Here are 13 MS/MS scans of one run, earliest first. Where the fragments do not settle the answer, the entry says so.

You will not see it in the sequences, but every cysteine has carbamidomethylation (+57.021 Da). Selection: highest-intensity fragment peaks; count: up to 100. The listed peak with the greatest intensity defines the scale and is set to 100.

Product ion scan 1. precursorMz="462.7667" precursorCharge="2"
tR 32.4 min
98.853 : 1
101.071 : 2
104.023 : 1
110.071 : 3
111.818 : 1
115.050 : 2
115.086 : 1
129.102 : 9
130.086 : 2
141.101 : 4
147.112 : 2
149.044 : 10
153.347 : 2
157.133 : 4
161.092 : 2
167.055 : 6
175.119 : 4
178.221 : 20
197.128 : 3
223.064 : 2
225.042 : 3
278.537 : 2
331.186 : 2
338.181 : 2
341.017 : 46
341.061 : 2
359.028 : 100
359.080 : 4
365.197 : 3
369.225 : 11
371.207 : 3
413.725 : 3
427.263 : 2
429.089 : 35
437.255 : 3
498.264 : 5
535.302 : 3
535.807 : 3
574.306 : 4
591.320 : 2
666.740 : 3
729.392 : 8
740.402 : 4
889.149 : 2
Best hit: ALK[GG]EPPR (possible, 50%)
Assigned peaks: 175.119 y(1)+, 369.225 y(3)+, 498.264 y(4)+, 740.402 y(5)+, 427.263 b(3)+, 157.133 a(2)+

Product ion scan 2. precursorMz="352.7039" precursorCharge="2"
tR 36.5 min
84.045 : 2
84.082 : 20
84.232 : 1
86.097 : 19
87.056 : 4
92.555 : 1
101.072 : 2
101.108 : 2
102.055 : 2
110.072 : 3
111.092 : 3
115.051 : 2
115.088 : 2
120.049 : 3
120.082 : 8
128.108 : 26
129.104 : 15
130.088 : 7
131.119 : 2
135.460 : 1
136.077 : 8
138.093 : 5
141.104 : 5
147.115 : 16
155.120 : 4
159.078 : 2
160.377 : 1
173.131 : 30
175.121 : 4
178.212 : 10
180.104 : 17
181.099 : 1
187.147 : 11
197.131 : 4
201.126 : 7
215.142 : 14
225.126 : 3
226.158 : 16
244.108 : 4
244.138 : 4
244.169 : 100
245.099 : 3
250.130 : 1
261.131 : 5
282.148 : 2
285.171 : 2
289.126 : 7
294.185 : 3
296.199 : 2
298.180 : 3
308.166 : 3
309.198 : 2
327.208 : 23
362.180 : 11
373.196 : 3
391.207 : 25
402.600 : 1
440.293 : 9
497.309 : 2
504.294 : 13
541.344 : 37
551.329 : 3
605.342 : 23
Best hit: no confident match

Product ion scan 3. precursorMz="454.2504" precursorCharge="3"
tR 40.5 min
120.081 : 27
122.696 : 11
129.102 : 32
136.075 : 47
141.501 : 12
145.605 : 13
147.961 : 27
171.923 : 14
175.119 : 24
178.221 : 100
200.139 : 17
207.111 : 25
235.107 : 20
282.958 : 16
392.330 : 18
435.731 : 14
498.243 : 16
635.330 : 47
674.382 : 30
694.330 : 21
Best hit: no confident match

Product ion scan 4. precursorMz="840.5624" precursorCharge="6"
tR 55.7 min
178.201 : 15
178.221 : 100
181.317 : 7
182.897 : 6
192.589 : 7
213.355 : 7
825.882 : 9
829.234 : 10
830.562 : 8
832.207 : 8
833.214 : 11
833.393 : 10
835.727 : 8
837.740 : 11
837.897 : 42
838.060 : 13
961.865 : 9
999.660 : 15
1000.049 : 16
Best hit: none found

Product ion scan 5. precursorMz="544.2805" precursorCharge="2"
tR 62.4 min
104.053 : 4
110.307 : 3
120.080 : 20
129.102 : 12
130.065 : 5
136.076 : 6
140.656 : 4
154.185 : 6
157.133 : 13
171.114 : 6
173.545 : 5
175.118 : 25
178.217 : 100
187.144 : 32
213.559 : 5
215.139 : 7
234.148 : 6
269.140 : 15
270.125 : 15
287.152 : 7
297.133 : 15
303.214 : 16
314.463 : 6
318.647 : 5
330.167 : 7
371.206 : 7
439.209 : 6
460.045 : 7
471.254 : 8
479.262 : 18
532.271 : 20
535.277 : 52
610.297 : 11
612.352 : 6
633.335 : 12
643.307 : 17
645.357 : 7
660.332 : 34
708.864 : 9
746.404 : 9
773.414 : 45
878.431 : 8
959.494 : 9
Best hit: QWLQEIDR (probable, 95%)
Matched intensity: 36%; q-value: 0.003
Assigned peaks: 175.118 y(1)+, 532.271 y(4)+, 660.332 y(5)+, 773.414 y(6)+, 959.494 y(7)+, 643.307 y(5)-NH3+, 297.133 b(2)-H2O+, 287.152 a(2)+, 535.277 parent-H2O++

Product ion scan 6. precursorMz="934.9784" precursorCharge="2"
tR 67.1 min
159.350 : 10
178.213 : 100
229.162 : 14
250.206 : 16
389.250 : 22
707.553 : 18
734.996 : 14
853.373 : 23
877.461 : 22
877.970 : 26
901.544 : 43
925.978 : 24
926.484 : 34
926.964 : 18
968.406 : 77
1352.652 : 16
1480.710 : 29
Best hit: unidentified

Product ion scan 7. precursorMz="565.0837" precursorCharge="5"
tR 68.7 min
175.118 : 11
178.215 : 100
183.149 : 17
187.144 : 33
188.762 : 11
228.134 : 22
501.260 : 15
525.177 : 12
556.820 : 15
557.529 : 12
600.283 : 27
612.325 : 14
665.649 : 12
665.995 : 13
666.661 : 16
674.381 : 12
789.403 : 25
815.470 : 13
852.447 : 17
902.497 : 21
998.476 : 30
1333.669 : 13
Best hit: no peptide assigned

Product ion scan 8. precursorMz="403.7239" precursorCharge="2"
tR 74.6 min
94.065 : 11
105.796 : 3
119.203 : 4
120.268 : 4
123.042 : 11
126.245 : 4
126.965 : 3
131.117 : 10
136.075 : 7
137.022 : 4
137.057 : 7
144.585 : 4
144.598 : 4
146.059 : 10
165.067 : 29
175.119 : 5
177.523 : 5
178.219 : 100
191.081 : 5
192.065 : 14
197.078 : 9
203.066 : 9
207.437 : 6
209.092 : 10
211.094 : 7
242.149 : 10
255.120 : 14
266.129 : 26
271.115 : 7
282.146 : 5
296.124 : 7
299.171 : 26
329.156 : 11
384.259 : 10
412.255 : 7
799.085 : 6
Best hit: unassigned

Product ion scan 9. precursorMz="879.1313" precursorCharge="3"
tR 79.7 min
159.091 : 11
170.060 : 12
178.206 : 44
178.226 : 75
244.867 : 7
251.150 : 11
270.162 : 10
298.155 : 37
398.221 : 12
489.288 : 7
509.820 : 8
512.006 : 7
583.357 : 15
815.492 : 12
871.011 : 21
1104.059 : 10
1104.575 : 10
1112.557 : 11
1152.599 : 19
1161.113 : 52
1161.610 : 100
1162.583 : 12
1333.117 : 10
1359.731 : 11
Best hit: unidentified

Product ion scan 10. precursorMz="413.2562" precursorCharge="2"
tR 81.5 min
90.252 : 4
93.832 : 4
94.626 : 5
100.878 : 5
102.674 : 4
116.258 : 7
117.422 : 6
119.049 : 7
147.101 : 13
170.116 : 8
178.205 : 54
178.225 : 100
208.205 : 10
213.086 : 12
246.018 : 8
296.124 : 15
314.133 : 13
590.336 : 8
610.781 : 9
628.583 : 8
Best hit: not identified

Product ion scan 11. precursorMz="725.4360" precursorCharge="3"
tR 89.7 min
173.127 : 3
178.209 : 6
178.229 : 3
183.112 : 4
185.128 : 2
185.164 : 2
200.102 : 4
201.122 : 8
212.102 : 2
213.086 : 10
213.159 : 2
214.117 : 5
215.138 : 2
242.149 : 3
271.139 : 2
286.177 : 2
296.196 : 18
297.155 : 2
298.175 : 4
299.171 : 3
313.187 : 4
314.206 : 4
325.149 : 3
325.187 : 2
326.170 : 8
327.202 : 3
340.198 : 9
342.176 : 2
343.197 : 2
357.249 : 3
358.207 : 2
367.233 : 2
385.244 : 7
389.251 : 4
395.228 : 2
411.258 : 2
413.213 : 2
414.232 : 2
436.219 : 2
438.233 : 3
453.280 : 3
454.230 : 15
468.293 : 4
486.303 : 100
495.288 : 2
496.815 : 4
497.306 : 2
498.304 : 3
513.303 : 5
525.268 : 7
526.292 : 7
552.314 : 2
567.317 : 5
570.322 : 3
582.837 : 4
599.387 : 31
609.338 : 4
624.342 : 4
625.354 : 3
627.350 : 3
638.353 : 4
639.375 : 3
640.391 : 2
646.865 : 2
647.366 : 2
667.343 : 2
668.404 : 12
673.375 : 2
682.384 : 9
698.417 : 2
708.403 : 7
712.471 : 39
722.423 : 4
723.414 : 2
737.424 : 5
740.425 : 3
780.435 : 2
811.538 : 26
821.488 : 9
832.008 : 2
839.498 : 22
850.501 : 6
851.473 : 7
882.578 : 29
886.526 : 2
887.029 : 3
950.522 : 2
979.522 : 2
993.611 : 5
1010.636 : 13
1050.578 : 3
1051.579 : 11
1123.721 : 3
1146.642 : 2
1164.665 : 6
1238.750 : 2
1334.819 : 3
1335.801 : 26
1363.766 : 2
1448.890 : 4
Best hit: unidentified

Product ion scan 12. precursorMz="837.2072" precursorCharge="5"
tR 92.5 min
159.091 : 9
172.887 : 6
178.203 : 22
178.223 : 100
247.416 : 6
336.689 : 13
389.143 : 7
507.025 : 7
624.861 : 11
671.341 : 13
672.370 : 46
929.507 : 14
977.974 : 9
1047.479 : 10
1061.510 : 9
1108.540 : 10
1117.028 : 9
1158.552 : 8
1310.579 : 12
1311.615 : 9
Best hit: no peptide assigned

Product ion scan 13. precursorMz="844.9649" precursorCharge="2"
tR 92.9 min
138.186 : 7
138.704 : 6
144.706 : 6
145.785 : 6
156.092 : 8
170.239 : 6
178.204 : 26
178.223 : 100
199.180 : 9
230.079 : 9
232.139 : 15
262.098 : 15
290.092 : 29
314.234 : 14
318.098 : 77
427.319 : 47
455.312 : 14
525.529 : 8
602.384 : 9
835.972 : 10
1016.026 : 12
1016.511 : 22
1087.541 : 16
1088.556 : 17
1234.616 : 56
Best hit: not identified

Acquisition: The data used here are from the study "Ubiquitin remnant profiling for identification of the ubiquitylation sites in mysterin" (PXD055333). Sample: Homo sapiens. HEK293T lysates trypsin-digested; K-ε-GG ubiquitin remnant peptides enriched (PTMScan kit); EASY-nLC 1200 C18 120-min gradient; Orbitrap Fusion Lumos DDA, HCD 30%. Sample conditions: strain: HEK293T; material: cells; genotype: mysterin RZ finger mutant (H4509A) overexpression; extract: K-ε-GG ubiquitin remnant peptide enrichment. The digesting enzyme was trypsin. For these measurements the instrument was Orbitrap Fusion Lumos and fragmentation was done by HCD.